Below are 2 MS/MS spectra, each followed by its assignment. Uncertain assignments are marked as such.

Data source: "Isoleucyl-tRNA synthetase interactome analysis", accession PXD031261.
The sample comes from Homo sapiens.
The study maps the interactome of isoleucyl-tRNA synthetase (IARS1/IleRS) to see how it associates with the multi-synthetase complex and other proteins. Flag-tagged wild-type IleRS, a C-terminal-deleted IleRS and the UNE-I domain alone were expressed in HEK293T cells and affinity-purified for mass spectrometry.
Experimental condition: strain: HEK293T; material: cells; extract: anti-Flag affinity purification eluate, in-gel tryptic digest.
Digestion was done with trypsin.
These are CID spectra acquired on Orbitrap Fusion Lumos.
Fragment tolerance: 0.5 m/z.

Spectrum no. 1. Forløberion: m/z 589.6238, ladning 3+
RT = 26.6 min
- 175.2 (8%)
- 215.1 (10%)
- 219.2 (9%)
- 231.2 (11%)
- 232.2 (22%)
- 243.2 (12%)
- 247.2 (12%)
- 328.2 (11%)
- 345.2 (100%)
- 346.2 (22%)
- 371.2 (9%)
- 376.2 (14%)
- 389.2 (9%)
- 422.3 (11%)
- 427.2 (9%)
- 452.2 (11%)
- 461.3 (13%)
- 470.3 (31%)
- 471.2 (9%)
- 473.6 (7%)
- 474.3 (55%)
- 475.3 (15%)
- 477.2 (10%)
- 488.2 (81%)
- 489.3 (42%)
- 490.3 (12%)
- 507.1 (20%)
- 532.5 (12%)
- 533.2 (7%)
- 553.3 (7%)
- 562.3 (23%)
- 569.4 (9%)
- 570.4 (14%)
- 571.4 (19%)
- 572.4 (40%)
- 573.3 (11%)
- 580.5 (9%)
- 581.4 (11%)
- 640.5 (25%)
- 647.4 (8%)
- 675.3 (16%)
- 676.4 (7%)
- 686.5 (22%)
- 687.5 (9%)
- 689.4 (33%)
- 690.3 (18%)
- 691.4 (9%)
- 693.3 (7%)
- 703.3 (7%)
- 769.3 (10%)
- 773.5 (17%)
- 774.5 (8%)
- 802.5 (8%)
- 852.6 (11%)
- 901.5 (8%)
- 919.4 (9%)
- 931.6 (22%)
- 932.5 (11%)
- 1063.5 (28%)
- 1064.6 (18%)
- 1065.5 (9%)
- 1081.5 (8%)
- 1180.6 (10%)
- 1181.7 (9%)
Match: TESAVSQM[Dioxidation]QSVIELGR
Certainty: 0.90
Peak assignments:
- 175.2 (8%) [y1]
- 215.1 (10%) [y2-NH3]
- 219.2 (9%) [unknown]
- 231.2 (11%) [b2]
- 232.2 (22%) [y2]
- 243.2 (12%) [unknown]
- 247.2 (12%) [unknown]
- 328.2 (11%) [y3-NH3]
- 345.2 (100%) [y3]
- 346.2 (22%) [unknown]
- 371.2 (9%) [b4-H2O]
- 376.2 (14%) [unknown]
- 389.2 (9%) [b4]
- 422.3 (11%) [unknown]
- 427.2 (9%) [unknown]
- 452.2 (11%) [unknown]
- 461.3 (13%) [unknown]
- 470.3 (31%) [b5-H2O]
- 471.2 (9%) [b5-H2O 13C]
- 473.6 (7%) [unknown]
- 474.3 (55%) [y4]
- 475.3 (15%) [y4 13C]
- 477.2 (10%) [unknown]
- 488.2 (81%) [b5]
- 489.3 (42%) [unknown]
- 490.3 (12%) [unknown]
- 507.1 (20%) [unknown]
- 532.5 (12%) [unknown]
- 533.2 (7%) [unknown]
- 553.3 (7%) [unknown]
- 562.3 (23%) [unknown]
- 569.4 (9%) [y5-H2O]
- 570.4 (14%) [y5-NH3]
- 571.4 (19%) [unknown]
- 572.4 (40%) [unknown]
- 573.3 (11%) [unknown]
- 580.5 (9%) [unknown]
- 581.4 (11%) [unknown]
- 640.5 (25%) [y11²⁺]
- 647.4 (8%) [b12²⁺]
- 675.3 (16%) [unknown]
- 676.4 (7%) [unknown]
- 686.5 (22%) [y6]
- 687.5 (9%) [y6 13C]
- 689.4 (33%) [y12²⁺]
- 690.3 (18%) [unknown]
- 691.4 (9%) [unknown]
- 693.3 (7%) [unknown]
- 703.3 (7%) [b7]
- 769.3 (10%) [unknown]
- 773.5 (17%) [y7]
- 774.5 (8%) [y7 13C]
- 802.5 (8%) [unknown]
- 852.6 (11%) [unknown]
- 901.5 (8%) [y8]
- 919.4 (9%) [unknown]
- 931.6 (22%) [unknown]
- 932.5 (11%) [unknown]
- 1063.5 (28%) [b10-H2O]
- 1064.6 (18%) [unknown]
- 1065.5 (9%) [unknown]
- 1081.5 (8%) [b10]
- 1180.6 (10%) [b11]
- 1181.7 (9%) [b11 13C]

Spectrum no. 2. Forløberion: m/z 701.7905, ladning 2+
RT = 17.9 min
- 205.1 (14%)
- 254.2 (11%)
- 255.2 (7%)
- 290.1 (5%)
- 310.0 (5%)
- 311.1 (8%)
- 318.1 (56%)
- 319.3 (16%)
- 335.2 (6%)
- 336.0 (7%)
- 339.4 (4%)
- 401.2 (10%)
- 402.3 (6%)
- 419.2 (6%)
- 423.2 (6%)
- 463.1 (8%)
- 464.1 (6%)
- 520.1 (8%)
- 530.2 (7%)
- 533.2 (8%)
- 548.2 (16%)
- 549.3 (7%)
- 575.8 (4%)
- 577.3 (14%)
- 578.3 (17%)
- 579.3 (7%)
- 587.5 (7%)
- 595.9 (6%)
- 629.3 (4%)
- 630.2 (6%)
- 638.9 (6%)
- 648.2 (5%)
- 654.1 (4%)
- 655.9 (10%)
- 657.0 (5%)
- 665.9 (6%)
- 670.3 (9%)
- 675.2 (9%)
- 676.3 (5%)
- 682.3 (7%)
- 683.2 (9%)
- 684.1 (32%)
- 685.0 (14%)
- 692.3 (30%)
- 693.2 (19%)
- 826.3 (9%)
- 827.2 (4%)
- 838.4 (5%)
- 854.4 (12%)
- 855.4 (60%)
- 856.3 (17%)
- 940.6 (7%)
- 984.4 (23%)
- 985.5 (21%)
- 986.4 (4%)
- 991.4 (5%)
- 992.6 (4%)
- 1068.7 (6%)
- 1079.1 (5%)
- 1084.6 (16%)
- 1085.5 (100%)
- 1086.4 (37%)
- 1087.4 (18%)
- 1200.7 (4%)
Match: M[Oxidation]GITEYN[Deamidated]NQC[Carbamidomethyl]R
Certainty: 0.80
Close rivals: M[Oxidation]GITEYNN[Deamidated]QC[Carbamidomethyl]R, 0.15
Peak assignments for the leading candidate:
- 205.1 (14%) [b2]
- 254.2 (11%) [unknown]
- 255.2 (7%) [unknown]
- 290.1 (5%) [a3]
- 310.0 (5%) [unknown]
- 311.1 (8%) [unknown]
- 318.1 (56%) [b3]
- 319.3 (16%) [unknown]
- 335.2 (6%) [y2]
- 336.0 (7%) [unknown]
- 339.4 (4%) [unknown]
- 401.2 (10%) [b4-H2O]
- 402.3 (6%) [unknown]
- 419.2 (6%) [b4]
- 423.2 (6%) [unknown]
- 463.1 (8%) [y3]
- 464.1 (6%) [unknown]
- 520.1 (8%) [unknown]
- 530.2 (7%) [b5-H2O]
- 533.2 (8%) [unknown]
- 548.2 (16%) [b5]
- 549.3 (7%) [b5 13C]
- 575.8 (4%) [unknown]
- 577.3 (14%) [y4]
- 578.3 (17%) [unknown]
- 579.3 (7%) [unknown]
- 587.5 (7%) [unknown]
- 595.9 (6%) [unknown]
- 629.3 (4%) [unknown]
- 630.2 (6%) [unknown]
- 638.9 (6%) [unknown]
- 648.2 (5%) [unknown]
- 654.1 (4%) [unknown]
- 655.9 (10%) [unknown]
- 657.0 (5%) [unknown]
- 665.9 (6%) [unknown]
- 670.3 (9%) [unknown]
- 675.2 (9%) [y5-NH3]
- 676.3 (5%) [unknown]
- 682.3 (7%) [unknown]
- 683.2 (9%) [unknown]
- 684.1 (32%) [unknown]
- 685.0 (14%) [unknown]
- 692.3 (30%) [y5]
- 693.2 (19%) [unknown]
- 826.3 (9%) [b7]
- 827.2 (4%) [b7 13C]
- 838.4 (5%) [y6-NH3]
- 854.4 (12%) [unknown]
- 855.4 (60%) [y6]
- 856.3 (17%) [y6 13C]
- 940.6 (7%) [unknown]
- 984.4 (23%) [y7]
- 985.5 (21%) [unknown]
- 986.4 (4%) [unknown]
- 991.4 (5%) [unknown]
- 992.6 (4%) [unknown]
- 1068.7 (6%) [unknown]
- 1079.1 (5%) [unknown]
- 1084.6 (16%) [unknown]
- 1085.5 (100%) [y8]
- 1086.4 (37%) [y8 13C]
- 1087.4 (18%) [unknown]
- 1200.7 (4%) [unknown]